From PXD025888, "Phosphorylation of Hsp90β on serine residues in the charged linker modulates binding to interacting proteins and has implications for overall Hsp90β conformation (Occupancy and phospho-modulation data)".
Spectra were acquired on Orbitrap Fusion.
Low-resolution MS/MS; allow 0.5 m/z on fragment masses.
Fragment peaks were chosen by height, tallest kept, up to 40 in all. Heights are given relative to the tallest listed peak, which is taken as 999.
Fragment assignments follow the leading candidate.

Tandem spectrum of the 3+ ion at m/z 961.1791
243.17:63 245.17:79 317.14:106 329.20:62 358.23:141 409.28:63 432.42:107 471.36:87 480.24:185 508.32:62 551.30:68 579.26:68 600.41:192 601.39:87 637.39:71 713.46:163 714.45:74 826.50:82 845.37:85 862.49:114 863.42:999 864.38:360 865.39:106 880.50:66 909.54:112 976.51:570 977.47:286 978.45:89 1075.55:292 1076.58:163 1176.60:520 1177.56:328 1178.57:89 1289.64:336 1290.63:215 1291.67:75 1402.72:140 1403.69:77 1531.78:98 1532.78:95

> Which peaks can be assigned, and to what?
409.28 → y3
432.42 → y7++
480.24 → b4
508.32 → y4
551.30 → a5
579.26 → b5
637.39 → y5
845.37 → y7-H2O
863.42 → y7
864.38 → y7 13C
880.50 → b8
976.51 → y8
1075.55 → y9
1076.58 → y9 13C
1176.60 → y10
1177.56 → y10 13C
1289.64 → y11
1290.63 → y11 13C
1402.72 → y12
1403.69 → y12 13C
1531.78 → y13
1532.78 → y13 13C

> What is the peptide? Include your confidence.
{"YSNDVTSLPFLLEILTVLPEEVHSR[+10.0083]": "almost certain, 99%"}

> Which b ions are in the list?
b4, b5 and b8.

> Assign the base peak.
m/z 863.42: y7, the last 7 residues (PEEVHSR), charge 1+.

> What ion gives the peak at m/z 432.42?
The annotation at m/z 432.42 is y7++, which stands for the last 7 residues (PEEVHSR), charge 2+.